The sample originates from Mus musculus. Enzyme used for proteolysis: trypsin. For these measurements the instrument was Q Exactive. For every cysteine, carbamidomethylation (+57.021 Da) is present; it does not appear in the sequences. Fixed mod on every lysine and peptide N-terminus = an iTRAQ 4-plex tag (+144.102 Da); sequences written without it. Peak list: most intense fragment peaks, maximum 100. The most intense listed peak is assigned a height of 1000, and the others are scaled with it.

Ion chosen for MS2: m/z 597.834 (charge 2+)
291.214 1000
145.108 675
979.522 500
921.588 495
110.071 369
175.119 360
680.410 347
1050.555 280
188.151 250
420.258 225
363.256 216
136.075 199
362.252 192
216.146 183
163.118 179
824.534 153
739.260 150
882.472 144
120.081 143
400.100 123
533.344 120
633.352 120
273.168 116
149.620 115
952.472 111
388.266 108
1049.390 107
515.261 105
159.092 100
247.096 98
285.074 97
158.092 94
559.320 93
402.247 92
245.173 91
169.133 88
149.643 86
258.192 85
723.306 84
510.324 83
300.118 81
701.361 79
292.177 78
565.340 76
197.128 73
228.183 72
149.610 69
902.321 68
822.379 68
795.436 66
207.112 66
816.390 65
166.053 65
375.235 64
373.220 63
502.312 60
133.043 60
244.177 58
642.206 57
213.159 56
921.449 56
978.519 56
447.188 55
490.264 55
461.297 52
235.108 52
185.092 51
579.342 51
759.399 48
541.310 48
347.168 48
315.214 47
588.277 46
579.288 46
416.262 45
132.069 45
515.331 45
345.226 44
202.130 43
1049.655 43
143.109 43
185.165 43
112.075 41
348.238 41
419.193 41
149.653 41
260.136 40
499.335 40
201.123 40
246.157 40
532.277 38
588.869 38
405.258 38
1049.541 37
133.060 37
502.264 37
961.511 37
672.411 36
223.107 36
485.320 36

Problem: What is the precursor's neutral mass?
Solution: 1193.653 Da, found by subtracting 1.00728 from the m/z and multiplying the difference by 2.

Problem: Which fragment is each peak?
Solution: 291.214 y1 | 420.258 y2 | 533.344 y3 | 680.410 y4 | 795.436 y5 | 882.472 y6 | 979.522 y7 | 490.264 y7++ | 216.146 b1 | 515.261 b4 | 402.247 y2-H2O | 515.331 y3-H2O | 961.511 y7-H2O | 188.151 a1 | 300.118 int. PSD | 447.188 int. PSDF | 120.081 Imm-F | 145.108 cleaved tag

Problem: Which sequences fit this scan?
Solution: APSDFLEK (prob. 99%)

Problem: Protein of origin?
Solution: Testis-specific serine/threonine-protein kinase 1 (Tssk1b, Q61241), residues 48 to 55.